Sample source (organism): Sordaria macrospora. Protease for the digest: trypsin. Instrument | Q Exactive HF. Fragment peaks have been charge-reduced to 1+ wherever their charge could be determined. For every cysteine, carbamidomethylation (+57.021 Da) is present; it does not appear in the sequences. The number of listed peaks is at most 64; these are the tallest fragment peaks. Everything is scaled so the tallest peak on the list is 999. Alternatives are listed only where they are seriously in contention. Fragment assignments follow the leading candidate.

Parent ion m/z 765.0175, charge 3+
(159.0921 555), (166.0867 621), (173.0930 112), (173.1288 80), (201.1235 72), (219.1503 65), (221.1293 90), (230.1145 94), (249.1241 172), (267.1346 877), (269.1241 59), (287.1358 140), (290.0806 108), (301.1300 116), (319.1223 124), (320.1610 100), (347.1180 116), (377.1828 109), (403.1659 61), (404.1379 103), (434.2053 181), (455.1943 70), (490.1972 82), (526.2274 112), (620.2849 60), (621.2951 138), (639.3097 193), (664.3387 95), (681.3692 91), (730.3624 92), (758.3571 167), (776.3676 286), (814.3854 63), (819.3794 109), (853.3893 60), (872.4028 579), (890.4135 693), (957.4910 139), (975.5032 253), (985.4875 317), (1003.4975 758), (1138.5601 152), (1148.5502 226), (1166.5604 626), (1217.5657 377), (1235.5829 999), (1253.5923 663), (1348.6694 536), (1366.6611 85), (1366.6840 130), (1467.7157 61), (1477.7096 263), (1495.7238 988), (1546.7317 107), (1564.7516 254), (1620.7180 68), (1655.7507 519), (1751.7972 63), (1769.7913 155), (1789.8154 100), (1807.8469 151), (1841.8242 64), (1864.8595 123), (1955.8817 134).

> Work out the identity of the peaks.
159.0921: imm(W), 166.0867: y1, 173.0930: int(AT), 173.1288: int(SL-CO), 201.1235: int(SL), 230.1145: int(GAT), 249.1241: y2-H2O, 267.1346: y2, 287.1358: int(GGAT), 290.0806: int(EC), 301.1300: int(WGG), 319.1223: int(CW-CO), 320.1610: b6²⁺, 347.1180: int(CW), 377.1828: y4-H2O, 403.1659: int(LEC), 404.1379: int(CWG), 434.2053: y5-H2O, 455.1943: b4, 490.1972: int(SLEC), 526.2274: b5, 620.2849: y6-H2O, 621.2951: b6-H2O, 639.3097: b6, 758.3571: b7-H2O, 776.3676: b7, 819.3794: b14-H2O²⁺, 872.4028: b8-H2O, 890.4135: b8, 975.5032: a9, 985.4875: b9-H2O, 1003.4975: b9, 1138.5601: a10, 1148.5502: b10-H2O, 1166.5604: b10, 1235.5829: b11-H2O, 1253.5923: b11, 1348.6694: b12-H2O, 1366.6840: b12, 1477.7096: b13-H2O, 1495.7238: b13, 1655.7507: b14, 1841.8242: b15, 1955.8817: b17

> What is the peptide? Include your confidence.
1. ETSHALHNLYSLECWGGATF 0.99